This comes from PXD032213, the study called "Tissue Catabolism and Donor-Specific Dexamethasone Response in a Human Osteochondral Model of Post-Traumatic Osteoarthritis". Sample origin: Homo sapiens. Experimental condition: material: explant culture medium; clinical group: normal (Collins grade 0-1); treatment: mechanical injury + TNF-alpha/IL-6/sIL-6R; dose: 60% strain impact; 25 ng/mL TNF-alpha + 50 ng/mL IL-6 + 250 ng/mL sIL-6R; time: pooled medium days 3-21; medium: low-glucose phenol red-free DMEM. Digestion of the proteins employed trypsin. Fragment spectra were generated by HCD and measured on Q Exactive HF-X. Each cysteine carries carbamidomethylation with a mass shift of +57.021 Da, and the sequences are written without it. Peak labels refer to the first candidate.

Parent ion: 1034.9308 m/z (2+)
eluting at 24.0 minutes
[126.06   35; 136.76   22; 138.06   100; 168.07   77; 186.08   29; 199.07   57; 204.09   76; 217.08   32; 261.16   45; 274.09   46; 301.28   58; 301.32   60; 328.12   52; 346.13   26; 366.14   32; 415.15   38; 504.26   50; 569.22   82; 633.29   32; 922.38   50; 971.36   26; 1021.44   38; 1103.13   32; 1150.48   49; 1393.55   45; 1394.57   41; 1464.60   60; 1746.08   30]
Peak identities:
* 199.07 = b2-18
* 217.08 = b2
* 261.16 = y2
* 328.12 = b3-18
* 346.13 = b3
* 415.15 = b4-18
* 504.26 = y4
* 633.29 = y5
* 922.38 = y7
* 1021.44 = y8
* 1150.48 = y9
* 1393.55 = y11
* 1464.60 = y12
First choice: ESESTAADQEVCEEGWNK [very strong]
Mods: only the fixed ones | Elemental formula: C83H125N23O37S | Theoretical neutral mass: 2067.8327 Da | Error: +6.9 ppm | Observed mass: 2067.847 Da | Order not shown by the fragments: E1-S2, S4-A6, D8-Q9, C12-E13, G15-W16, N17-K18